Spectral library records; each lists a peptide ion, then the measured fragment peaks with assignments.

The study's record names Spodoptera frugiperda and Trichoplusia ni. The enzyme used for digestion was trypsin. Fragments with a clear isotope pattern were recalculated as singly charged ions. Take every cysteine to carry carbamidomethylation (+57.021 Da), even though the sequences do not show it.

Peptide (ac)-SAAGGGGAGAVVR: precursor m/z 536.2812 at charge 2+
143.082[15] int(AA)
149.045[66]
159.114[12]
167.056[128]
175.119[32] y1
178.211[15]
183.077[244] b2-H2O
201.087[107] b2
223.064[44]
223.108[17]
239.095[68]
244.129[27] a3
272.124[119] b3
274.188[21] y2
281.051[54]
297.082[17]
299.062[999]
329.146[54] b4
344.977[59]
359.028[137]
373.257[21] y3
386.168[18] b5
415.037[372]
443.187[15] b6
444.292[16] y4
500.211[18] b7
501.314[116] y5
503.107[119]
572.351[41] y6
629.373[85] y7
686.395[113] y8
687.409[27]
708.340[20]
743.415[251] y9
800.437[598] y10
871.476[63] y11
945.465[68]
1053.549[32]
How sure: 99%

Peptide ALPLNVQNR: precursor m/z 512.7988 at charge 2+
120.081[11]
129.102[44]
136.076[15]
147.113[14]
157.134[149] a2
175.119[41] y1
178.234[45]
183.149[189] int(LP-CO)
185.129[35] b2
191.119[11]
193.097[38]
201.123[18]
211.144[94] int(LP)
268.954[11]
325.188[46] int(PLN)
417.220[50] y3
484.325[11]
516.290[82] y4
613.303[13] y5-NH3
630.332[458] y5
641.298[16]
743.414[238] y6
754.384[12]
803.348[13]
804.331[13]
823.445[72] y7-NH3
839.646[12]
840.470[999] y7
860.595[12]
966.434[13]
How sure: 99%

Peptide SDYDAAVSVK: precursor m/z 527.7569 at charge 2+
124.842[23]
129.102[217] y1-H2O
134.693[25]
136.076[346] imm Y
147.113[299] y1
147.384[24]
147.408[154]
147.420[122]
147.435[28]
157.061[137]
171.113[193]
175.072[126] a2
175.119[52]
202.081[36]
203.066[151] b2
226.155[54]
244.166[999]
246.182[42] y2
310.213[38]
311.169[44]
333.215[136] y3
357.172[48]
357.251[57]
428.291[65]
503.317[63] y5
574.358[153] y6
600.315[164]
626.315[69]
689.388[310] y7
744.414[51]
794.408[59]
852.443[367] y8
857.454[228]
958.495[171]
1014.943[39]
How sure: 99%